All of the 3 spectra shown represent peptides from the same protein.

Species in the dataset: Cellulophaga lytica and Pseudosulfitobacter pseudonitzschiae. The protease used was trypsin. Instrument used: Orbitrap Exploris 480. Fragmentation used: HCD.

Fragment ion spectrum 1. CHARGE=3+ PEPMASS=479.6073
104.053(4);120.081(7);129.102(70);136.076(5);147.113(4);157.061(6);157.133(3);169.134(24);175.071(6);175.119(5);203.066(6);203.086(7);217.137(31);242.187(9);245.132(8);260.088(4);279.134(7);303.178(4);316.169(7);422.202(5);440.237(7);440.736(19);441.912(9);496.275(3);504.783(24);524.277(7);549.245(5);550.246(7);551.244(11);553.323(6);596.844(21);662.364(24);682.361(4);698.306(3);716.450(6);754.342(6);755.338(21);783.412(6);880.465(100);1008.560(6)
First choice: IMALKPTELHQR
Chance of being right: 0.99
Identified fragments:
175.119 y1
303.178 y2
440.237 y3
553.323 y4
682.361 y5
783.412 y6
880.465 y7
440.736 y7++
1008.560 y8
504.783 y8++
596.844 y10++
662.364 y11++
441.912 y11+++
245.132 b2
316.169 b3
496.275 y8-NH3++
217.137 a2
203.086 int(MA)
242.187 int(LK)
104.053 imm(M)

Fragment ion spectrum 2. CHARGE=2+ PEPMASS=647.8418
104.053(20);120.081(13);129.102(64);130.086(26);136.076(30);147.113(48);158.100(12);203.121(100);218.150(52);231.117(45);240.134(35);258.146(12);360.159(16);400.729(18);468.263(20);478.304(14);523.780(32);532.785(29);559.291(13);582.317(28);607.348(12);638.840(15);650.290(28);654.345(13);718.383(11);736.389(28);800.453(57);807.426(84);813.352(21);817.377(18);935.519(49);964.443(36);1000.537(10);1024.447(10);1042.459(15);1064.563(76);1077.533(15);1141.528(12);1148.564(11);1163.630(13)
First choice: MVEKAEEFIAK
Chance of being right: 0.99
Identified fragments:
147.113 y1
218.150 y2
478.304 y4
607.348 y5
736.389 y6
807.426 y7
935.519 y8
468.263 y8++
1064.563 y9
532.785 y9++
1163.630 y10
582.317 y10++
231.117 b2
360.159 b3
559.291 b5
817.377 b7
964.443 b8
1077.533 b9
1148.564 b10
129.102 y1-H2O
130.086 y1-NH3
718.383 y6-H2O
523.780 y9-H2O++
203.121 a2
638.840 parent-H2O++
240.134 int(EK-H2O)
258.146 int(EK)
104.053 imm(M)
120.081 imm(F)
Another precursor seems to contribute: DRTNYYQTVPKDALEK [z=3] - b5 650.290, y7 800.453, b6 813.352, b8 1042.459, b9 1141.528

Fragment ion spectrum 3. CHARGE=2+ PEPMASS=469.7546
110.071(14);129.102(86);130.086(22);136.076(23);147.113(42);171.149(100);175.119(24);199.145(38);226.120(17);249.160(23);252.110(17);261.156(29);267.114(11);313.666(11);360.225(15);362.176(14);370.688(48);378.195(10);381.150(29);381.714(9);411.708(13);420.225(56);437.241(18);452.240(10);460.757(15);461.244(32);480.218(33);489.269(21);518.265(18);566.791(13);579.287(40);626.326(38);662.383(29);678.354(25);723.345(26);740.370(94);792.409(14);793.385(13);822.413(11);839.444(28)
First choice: VVNHEVNK
Chance of being right: 0.90
Identified fragments:
147.113 y1
261.156 y2
360.225 y3
489.269 y4
626.326 y5
313.666 y5++
740.370 y6
370.688 y6++
839.444 y7
420.225 y7++
199.145 b2
579.287 b5
678.354 b6
792.409 b7
129.102 y1-H2O
130.086 y1-NH3
723.345 y6-NH3
362.176 y6-NH3++
822.413 y7-NH3
411.708 y7-NH3++
171.149 a2
460.757 parent-H2O++
461.244 parent-NH3++
252.110 int(NH)
381.150 int(NHE)
480.218 int(VNHE)
110.071 imm(H)

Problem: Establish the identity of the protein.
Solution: Fructose-1,6-bisphosphatase class 1 (fbp, F0RBF1, Cellulophaga lytica).

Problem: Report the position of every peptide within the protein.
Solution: VVNHEVNK (39-46), IMALKPTELHQR (302-313), MVEKAEEFIAK (323-333).

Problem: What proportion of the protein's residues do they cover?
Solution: 9%, that is 31 of 336 residues.